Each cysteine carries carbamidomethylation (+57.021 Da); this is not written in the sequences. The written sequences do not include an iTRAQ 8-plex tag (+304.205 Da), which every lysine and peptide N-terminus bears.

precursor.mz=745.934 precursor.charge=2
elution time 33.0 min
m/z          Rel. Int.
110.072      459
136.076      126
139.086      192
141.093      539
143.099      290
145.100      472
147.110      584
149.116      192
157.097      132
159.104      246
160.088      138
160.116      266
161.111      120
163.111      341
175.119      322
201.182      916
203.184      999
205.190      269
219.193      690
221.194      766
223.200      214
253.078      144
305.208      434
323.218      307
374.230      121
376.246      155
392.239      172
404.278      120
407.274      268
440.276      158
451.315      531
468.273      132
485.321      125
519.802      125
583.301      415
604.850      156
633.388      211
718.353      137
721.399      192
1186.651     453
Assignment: SSLEFTAK
Estimated confidence: low
Neutral mass: 1489.853 Da
Peaks accounted for: {"392.239": "b1", "451.315": "y1", "721.399": "b4"}

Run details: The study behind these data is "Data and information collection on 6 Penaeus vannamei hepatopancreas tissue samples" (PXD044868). The sample was prepared from Penaeus vannamei. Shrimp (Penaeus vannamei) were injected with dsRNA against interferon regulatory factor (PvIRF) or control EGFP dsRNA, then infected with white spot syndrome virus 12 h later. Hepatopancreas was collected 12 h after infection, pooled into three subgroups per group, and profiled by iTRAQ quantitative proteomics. Recorded for this sample: material: hepatopancreas; treatment: white spot syndrome virus infection; time: 12 h post infection. Protease for the digest: trypsin. Source instrument: Q Exactive HF.